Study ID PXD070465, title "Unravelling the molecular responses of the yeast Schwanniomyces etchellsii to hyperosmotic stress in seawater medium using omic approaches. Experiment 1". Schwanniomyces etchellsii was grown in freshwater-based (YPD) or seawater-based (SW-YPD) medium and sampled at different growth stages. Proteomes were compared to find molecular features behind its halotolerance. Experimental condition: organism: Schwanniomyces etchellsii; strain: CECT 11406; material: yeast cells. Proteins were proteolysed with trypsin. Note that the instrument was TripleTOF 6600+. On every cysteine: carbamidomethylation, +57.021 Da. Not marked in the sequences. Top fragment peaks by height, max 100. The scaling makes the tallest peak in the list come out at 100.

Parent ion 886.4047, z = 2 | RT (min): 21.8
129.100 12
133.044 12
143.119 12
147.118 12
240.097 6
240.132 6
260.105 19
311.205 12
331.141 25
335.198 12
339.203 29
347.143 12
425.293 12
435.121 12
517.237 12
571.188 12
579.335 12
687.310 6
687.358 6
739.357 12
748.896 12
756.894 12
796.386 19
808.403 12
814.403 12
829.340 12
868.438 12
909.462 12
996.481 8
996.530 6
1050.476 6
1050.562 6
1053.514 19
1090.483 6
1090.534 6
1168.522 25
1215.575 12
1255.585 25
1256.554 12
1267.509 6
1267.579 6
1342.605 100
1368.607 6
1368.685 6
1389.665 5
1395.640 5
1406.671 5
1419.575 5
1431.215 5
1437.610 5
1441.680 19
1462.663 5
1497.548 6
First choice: AVCVSSDGSLGCLMTSK
ID confidence: 99%
Molecular formula: C70H122N20O27S3
Calculated mass: 1770.7950 Da
Precursor mass error: -0.1 ppm
Matched intensity: 48%
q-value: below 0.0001
Stretches of unproven order: A1-C3, C12-M14, T15-K17
Assignments:
- 335.198: y3 +TSK
- 739.357: y6 +CLM
- 796.386: y7 +G
- 909.462: y8 +L
- 996.481: y9 +S
- 1053.514: y10 +G
- 1168.522: y11 +D
- 1255.585: y12 +S
- 1342.605: y13 +S
- 1441.680: y14 +V
- 331.141: b3 +AVC
- 517.237: b5 +VS
- 1437.610: b14
- 143.119: a2
- 347.143: internal CVS
- 133.044: imm C(cam)